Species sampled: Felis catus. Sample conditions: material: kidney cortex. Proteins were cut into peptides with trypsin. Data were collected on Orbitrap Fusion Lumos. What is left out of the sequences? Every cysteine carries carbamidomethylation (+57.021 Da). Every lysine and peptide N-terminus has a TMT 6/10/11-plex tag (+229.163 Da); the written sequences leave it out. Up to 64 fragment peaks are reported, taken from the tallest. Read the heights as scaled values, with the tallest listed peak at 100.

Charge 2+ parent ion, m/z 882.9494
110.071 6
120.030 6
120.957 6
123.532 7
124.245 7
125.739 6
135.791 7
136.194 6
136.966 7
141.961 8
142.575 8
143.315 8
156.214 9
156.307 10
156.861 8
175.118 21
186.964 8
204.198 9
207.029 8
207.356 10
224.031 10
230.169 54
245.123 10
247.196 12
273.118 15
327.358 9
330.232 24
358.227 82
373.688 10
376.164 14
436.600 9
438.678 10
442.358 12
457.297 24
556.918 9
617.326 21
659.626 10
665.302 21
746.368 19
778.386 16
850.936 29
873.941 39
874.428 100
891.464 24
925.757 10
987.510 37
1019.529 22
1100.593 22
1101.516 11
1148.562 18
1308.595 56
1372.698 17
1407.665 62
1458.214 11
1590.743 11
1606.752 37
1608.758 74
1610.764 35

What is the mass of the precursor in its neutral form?
Using (m/z − 1.00728) × 2, the mass is 1763.884 Da.

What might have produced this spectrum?
QVCEQLISGQMSR (0.99)

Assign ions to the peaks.
y1	175.12
tag ion	230.17
y2-NH3	245.12
int(SGQ)	273.12
a1	330.23
b1	358.23
y3-NH3	376.16
b2	457.30
b3	617.33
y6	665.30
b4	746.37
y7	778.39
p-H2O++	873.94
b5	874.43
y8	891.46
b6	987.51
y9	1019.53
b7	1100.59
y10	1148.56
y11	1308.60
b10	1372.70
y12	1407.67

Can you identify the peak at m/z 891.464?
For m/z 891.464, the assignment is y8: the last 8 residues (LISGQMSR), charge 1+.